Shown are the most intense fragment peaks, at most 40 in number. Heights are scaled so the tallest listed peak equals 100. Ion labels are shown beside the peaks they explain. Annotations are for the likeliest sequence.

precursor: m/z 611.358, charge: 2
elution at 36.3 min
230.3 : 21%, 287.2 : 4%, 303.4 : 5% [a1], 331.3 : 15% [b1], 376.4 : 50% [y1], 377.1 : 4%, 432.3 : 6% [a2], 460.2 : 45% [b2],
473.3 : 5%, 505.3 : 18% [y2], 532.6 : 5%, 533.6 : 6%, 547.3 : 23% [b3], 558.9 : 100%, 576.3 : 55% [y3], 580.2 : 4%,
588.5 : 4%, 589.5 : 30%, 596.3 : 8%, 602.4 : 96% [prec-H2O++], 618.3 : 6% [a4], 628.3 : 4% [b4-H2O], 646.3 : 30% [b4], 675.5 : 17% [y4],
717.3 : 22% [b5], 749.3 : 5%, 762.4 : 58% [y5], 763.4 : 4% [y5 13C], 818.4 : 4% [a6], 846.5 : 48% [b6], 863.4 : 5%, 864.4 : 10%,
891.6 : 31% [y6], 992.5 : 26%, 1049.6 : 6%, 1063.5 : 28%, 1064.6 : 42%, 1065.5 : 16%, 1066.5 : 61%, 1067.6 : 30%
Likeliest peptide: [+229.1629]-TESVAEK[+229.1629]
Confidence: 99%
Chemical formula: C47[13C]8H94N10[15N]2O18
Calculated monoisotopic mass: 1220.7018 Da
Intensity explained: 56%

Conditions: Taxon: Mus musculus. The protein sample was treated with trypsin for digestion. Method used for fragmentation: CID. Fragment m/z values are accurate only to about 0.5.